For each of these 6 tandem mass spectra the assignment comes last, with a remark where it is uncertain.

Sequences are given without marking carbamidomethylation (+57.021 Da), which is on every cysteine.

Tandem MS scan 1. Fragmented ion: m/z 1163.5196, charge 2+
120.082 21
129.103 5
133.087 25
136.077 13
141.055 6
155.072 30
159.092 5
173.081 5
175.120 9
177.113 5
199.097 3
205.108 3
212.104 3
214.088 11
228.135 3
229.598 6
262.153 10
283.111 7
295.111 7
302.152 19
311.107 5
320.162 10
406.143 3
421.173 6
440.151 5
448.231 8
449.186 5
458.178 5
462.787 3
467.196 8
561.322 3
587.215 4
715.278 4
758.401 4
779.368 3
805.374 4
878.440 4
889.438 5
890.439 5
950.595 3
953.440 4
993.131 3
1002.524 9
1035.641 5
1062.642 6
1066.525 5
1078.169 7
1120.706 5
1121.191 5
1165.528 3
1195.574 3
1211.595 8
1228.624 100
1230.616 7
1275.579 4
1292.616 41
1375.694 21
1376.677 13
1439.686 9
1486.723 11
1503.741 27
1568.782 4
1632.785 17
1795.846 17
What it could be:
1. ATFM[Oxidation]YEQFPELMNM[Oxidation]LWSR	more likely than not, 80%
2. ATFM[Oxidation]YEQFPELM[Oxidation]NMLWSR	less likely, 20%
Protein's organism: Homo sapiens
Precursor neutral mass: 2325.025 Da
Peak annotations for the leading candidate:
120.082,immonium F
136.077,immonium Y
159.092,immonium W
175.120,y1
262.153,y2
302.152,b3-H2O
320.162,b3
421.173,internal YEQ
440.151,internal M[Oxidation]YE
448.231,y3
449.186,b4-H2O
458.178,internal FM[Oxidation]Y
467.196,b4
561.322,y4
758.401,y6-CH4SO
805.374,y6-NH3
889.438,y7-CH4SO
890.439,y7-CH4SO 13C
953.440,y7
1002.524,y8-CH4SO
1066.525,y8
1195.574,y9
1228.624,y10-CH4SO
1275.579,y10-NH3
1292.616,y10
1375.694,y11-CH4SO
1439.686,y11
1503.741,y12-CH4SO
1632.785,y13-CH4SO
1795.846,y14-CH4SO

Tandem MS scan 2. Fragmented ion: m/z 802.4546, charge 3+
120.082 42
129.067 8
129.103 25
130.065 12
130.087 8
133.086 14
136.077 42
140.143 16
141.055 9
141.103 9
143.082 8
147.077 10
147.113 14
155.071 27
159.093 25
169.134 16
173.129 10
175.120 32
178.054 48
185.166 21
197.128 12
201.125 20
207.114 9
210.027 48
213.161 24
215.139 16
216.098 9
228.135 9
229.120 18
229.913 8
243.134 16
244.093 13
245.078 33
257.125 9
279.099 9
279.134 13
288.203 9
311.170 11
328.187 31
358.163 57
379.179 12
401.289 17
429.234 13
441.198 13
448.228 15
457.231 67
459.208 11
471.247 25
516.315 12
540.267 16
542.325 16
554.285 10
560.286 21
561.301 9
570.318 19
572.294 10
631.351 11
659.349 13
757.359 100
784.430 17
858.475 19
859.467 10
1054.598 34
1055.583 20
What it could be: unassigned
Precursor neutral mass: 2404.342 Da

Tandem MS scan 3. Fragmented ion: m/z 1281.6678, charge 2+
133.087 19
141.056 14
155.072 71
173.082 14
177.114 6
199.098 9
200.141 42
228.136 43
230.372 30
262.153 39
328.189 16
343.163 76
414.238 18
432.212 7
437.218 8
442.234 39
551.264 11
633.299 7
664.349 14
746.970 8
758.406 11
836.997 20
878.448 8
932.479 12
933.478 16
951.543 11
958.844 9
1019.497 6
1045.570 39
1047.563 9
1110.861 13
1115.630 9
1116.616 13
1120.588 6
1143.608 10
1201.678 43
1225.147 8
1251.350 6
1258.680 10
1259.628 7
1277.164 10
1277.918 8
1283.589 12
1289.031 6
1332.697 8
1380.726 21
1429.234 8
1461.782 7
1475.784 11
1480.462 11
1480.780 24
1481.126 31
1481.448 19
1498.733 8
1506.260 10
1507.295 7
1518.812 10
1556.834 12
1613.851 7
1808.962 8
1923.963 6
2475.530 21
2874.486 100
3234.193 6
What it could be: none found
Precursor neutral mass: 2561.321 Da

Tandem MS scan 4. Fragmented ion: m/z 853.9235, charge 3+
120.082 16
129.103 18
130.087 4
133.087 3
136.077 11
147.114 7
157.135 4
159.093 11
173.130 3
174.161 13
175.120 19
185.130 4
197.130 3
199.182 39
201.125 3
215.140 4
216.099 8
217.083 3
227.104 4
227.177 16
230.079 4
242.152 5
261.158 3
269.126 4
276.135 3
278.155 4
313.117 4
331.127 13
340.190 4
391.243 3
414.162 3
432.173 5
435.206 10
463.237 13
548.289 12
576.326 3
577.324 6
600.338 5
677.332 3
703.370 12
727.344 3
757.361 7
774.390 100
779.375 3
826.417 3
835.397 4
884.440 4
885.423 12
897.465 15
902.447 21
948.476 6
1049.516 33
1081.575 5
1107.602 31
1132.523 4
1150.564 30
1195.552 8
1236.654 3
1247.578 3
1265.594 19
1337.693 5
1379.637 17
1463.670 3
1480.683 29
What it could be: unidentified
Precursor neutral mass: 2558.749 Da

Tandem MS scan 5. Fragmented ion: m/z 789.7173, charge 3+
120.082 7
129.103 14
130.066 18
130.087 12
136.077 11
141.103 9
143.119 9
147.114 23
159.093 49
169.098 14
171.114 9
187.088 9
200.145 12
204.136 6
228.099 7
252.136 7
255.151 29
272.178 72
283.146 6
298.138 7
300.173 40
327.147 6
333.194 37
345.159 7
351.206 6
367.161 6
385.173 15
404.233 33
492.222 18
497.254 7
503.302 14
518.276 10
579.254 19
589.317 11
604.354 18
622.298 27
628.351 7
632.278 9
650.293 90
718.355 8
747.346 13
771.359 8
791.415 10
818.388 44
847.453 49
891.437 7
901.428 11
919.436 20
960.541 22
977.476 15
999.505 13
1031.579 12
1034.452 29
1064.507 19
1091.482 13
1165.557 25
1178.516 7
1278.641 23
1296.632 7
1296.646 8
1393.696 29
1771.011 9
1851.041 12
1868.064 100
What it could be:
1. LISESSGEKSFEVSEMYIFGK	more likely than not, 75%
Precursor neutral mass: 2366.130 Da
Peak annotations:
120.082,immonium F
129.103,y1-H2O
130.087,y1-NH3
136.077,immonium Y
147.114,y1
204.136,y2
333.194,y3-H2O
351.206,y3
919.436,y16 2+
1393.696,b13

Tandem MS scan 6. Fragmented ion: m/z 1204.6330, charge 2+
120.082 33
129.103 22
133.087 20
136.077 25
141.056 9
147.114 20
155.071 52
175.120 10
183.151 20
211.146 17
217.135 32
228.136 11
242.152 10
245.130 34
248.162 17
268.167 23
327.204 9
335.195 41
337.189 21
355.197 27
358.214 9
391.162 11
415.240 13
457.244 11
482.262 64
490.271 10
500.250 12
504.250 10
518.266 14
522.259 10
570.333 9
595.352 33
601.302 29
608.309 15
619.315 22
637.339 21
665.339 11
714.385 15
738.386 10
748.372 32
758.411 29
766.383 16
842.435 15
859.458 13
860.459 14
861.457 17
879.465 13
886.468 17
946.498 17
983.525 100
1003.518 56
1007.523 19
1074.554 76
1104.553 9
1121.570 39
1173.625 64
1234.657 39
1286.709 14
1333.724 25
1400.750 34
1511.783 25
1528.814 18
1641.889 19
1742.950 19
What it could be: none found
Precursor neutral mass: 2407.251 Da

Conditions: Sample species: Homo sapiens. Proximity-labelling proteomics to find proteins interacting with the Kv1.3 potassium channel in Jurkat T cells. TurboID was fused to the N or C terminus of Kv1.3, or to a C-terminal fusion lacking the PDZ-binding motif, and stably expressed. Biotinylated proteins (streptavidin pull-down) and whole-cell proteomes were compared with untransduced control cells (n=3 per group). The proteins underwent trypsin digestion. MS instrument: Q Exactive. These are deconvoluted peaks, so an ion of higher charge, the precursor included, can appear at its 1+ m/z.